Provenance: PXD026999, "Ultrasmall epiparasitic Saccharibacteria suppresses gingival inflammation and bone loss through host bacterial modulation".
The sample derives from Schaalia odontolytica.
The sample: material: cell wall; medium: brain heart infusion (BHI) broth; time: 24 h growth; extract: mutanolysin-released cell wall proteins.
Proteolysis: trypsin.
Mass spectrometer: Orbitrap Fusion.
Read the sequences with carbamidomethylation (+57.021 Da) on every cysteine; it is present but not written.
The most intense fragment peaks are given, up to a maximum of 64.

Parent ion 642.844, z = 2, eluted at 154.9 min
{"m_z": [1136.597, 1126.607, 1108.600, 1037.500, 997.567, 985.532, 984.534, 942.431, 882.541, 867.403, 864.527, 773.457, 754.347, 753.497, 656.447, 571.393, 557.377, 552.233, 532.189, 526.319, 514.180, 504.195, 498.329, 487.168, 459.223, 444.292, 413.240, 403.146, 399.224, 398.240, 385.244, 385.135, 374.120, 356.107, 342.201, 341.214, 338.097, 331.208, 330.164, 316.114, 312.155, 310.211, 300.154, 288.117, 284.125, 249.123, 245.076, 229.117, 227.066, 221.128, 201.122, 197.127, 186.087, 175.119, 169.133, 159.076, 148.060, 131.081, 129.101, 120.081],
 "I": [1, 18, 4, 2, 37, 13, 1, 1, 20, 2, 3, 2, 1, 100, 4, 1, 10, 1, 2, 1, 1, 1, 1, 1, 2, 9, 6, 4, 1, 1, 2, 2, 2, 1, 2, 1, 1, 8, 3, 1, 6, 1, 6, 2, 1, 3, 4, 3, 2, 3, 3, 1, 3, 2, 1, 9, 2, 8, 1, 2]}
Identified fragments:
y7 753.497
y9 997.567
y8 882.541
y10 1126.607
y5 557.377
y4 444.292
b2 159.076
y3 331.208
a2 131.081
int ED 245.076
b4 403.146
y6 656.447
y10-H2O 1108.600
y8-H2O 864.527
int ED-H2O 227.066
y1 175.119
b3 288.117
int EDE 374.120
b5 532.189
b4-H2O 385.135
int EDE-H2O 356.107
b5-H2O 514.180
int AED 316.114
int PV 197.127
a5 504.195
int PVI 310.211
int PV-CO 169.133
Best candidate: SAEDEPVILGVR (very strong, 99%)
Modified residues: none
Elemental formula: C55H93N15O20
Calculated mass: 1283.6721 Da
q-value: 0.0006
Order not fixed by the main ion series: S1-A2, G10-V11